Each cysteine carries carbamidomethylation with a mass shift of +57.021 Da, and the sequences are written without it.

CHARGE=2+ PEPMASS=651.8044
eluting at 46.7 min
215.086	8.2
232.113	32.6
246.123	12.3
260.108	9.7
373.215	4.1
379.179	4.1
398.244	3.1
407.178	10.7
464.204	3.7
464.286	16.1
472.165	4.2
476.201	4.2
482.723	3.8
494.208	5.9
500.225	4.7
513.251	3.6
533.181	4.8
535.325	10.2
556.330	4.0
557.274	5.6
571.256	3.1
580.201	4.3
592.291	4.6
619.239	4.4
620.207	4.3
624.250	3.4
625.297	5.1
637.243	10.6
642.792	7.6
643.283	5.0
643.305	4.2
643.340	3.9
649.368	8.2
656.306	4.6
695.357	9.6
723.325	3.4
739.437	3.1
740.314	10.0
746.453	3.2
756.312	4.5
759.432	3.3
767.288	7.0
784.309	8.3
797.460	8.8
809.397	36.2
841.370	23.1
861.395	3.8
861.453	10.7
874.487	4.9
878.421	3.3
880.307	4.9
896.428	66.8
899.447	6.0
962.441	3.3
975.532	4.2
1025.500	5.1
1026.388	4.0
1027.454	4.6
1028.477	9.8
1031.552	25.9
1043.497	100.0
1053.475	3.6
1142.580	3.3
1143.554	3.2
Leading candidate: CVFSNCAGFIK
Probability correct: 99%
Next best: none found
PTMs: only the fixed ones; Chemical formula: C57H87N15O16S2; Calculated monoisotopic mass: 1301.5897 Da; Mass error: +3.5 ppm; Bonds covered: 7 of 10; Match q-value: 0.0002
Peak assignments: 232.11 is a2; 260.11 is b2; 379.18 is a3; 407.18 is b3; 464.29 is y4; 476.20 is b4-H2O; 494.21 is b4; 513.25 is y9-H2O++; 535.33 is y5; 642.79 is precursor-H2O++; 643.28 is precursor-NH3++; 695.36 is y6; 809.40 is y7; 878.42 is y8-H2O; 896.43 is y8; 1025.50 is y9-H2O; 1026.39 is b9-NH3; 1043.50 is y9; 1142.58 is y10

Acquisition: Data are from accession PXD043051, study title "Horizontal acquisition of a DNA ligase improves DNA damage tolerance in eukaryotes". Species: Adineta vaga. Sample conditions: material: whole animal soluble protein extract. Protein cleavage by trypsin. MS/MS acquired on timsTOF Pro.